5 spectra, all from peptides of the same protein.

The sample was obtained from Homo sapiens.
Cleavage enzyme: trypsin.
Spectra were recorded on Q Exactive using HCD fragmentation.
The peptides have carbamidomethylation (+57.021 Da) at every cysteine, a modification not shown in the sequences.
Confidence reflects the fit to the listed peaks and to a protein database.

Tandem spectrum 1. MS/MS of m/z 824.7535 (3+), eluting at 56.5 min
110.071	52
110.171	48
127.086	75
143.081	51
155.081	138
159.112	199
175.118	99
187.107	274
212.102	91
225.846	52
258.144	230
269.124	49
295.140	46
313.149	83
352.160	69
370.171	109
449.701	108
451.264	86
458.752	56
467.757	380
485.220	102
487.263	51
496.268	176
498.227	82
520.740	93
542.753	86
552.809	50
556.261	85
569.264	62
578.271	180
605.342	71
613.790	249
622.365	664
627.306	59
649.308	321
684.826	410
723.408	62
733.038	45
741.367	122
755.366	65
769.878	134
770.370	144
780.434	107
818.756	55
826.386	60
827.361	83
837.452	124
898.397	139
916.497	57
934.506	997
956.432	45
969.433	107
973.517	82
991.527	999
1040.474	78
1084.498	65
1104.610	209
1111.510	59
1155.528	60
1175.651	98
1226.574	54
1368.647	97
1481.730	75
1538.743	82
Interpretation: SVAPSGGAGASGGAGAAAALGPGGTPGPPVR
Estimated confidence: 0.99
Peak identities: 127.086: internal-GP-28, 143.081: internal-AA, 155.081: internal-GP, 159.112: a2, 175.118: y1, 187.107: b2, 212.102: internal-GPG, 258.144: b3, 269.124: internal-GPGG, 313.149: internal-APSG, 370.171: internal-PSGGA, 451.264: y4-17, 458.752: y10-18(2+), 467.757: y10(2+), 487.263: y11-18(2+), 496.268: y11(2+), 552.809: y12(2+), 605.342: y6-17, 622.365: y6, 627.306: b8, 723.408: y7, 755.366: b10, 780.434: y8, 818.756: parent-18(3+), 837.452: y9, 916.497: y10-18, 934.506: y10, 956.432: b13, 973.517: y11-18, 991.527: y11, 1084.498: b15, 1104.610: y12, 1155.528: b16, 1175.651: y13, 1226.574: b17, 1368.647: b19, 1481.730: b20, 1538.743: b21

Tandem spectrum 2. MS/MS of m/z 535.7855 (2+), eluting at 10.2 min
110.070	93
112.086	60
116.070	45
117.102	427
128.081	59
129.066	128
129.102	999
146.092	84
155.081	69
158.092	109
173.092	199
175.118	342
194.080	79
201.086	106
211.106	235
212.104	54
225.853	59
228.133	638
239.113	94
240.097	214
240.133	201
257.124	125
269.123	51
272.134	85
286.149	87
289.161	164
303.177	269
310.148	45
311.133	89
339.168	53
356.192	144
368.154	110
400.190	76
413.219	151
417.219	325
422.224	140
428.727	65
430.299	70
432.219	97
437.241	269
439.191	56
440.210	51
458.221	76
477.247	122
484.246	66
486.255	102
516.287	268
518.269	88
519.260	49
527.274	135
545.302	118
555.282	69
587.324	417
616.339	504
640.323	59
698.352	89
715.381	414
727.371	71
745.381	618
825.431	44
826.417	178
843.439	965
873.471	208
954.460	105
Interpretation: VQQQAVQNR
Estimated confidence: 0.99
Peak identities: 112.086: imm R-17, 158.092: y1-17, 175.118: y1, 211.106: b2-17, 228.133: b2, 257.124: internal-QQ, 272.134: y2-17, 289.161: y2, 339.168: b3-17, 356.192: b3, 400.190: y3-17, 417.219: y3, 422.224: y7(2+), 484.246: b4, 486.255: y8(2+), 516.287: y4, 527.274: parent-17(2+), 555.282: b5, 587.324: y5, 698.352: y6-17, 715.381: y6, 826.417: y7-17, 843.439: y7

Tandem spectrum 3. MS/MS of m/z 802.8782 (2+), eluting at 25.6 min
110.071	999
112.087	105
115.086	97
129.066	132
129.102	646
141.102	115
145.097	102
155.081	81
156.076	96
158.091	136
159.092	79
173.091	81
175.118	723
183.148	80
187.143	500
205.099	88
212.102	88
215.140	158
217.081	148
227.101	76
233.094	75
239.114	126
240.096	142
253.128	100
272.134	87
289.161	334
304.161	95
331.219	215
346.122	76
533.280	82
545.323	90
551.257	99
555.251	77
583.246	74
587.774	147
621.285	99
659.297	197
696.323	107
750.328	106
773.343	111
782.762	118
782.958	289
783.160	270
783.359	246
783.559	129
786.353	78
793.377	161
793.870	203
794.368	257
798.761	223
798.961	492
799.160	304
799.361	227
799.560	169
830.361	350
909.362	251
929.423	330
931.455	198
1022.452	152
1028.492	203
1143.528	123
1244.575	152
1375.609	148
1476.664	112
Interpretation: KTMTDVVGNPEEER
Estimated confidence: 0.99
Peak identities: 112.087: imm R-17, 158.091: y1-17, 175.118: y1, 304.161: y2, 659.297: y5, 773.343: y6, 793.870: parent-18(2+), 794.368: parent-17(2+), 830.361: y7, 929.423: y8, 1028.492: y9, 1143.528: y10, 1244.575: y11, 1375.609: y12, 1476.664: y13

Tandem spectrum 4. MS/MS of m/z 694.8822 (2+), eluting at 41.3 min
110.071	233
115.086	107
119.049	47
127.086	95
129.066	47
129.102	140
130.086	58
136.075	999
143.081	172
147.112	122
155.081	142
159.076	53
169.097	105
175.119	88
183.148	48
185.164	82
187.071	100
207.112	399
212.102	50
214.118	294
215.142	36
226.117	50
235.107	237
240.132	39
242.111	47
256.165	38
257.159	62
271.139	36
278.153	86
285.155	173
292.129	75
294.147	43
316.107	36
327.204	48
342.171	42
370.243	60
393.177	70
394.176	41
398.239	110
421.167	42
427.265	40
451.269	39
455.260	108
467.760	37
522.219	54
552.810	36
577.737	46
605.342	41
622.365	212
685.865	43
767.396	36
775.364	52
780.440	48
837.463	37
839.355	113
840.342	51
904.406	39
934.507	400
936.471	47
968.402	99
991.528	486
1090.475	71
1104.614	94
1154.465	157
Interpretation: AAAALGPGGTPGPPVR
Estimated confidence: 0.99
Peak identities: 115.086: a2, 143.081: b2, 175.119: y1, 212.102: internal-GPG, 214.118: b3, 256.165: internal-AAL, 257.159: y2-17, 285.155: b4, 327.204: internal-AAAL, 370.243: a5, 398.239: b5, 427.265: a6, 451.269: y4-17, 455.260: b6, 467.760: y10(2+), 552.810: y12(2+), 605.342: y6-17, 622.365: y6, 767.396: b10, 780.440: y8, 837.463: y9, 934.507: y10, 991.528: y11, 1104.614: y12

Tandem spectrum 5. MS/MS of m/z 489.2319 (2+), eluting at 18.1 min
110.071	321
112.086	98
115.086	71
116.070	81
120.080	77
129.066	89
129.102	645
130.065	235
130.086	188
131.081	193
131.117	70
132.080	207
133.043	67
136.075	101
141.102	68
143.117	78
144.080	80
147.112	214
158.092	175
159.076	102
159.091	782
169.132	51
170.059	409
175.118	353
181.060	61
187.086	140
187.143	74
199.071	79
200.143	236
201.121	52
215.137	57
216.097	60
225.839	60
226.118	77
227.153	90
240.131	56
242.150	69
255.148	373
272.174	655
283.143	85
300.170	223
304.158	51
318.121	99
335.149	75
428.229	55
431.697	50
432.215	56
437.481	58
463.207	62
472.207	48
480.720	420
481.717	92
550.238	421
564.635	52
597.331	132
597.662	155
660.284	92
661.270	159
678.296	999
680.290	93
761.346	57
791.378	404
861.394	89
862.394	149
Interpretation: WLQSQCR
Estimated confidence: 0.99
Peak identities: 112.086: imm R-17, 133.043: imm C(cam), 158.092: y1-17, 159.091: imm W, 175.118: y1, 216.097: internal-QS, 242.150: internal-LQ, 272.174: a2, 300.170: b2, 318.121: y2-17, 335.149: y2, 428.229: b3, 463.207: y3, 480.720: parent-17(2+), 550.238: y4, 660.284: y5-18, 661.270: y5-17, 678.296: y5, 791.378: y6

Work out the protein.
SWI/SNF-related matrix-associated actin-dependent regulator of chromatin subfamily D member 1 (SMARCD1, Q96GM5).

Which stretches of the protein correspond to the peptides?
SVAPSGGAGASGGAGAAAALGPGGTPGPPVR (9-39), AAAALGPGGTPGPPVR (24-39), VQQQAVQNR (111-119), WLQSQCR (455-461), KTMTDVVGNPEEER (464-477).

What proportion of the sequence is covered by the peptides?
They cover 12% of the protein, 61 of its 515 residues.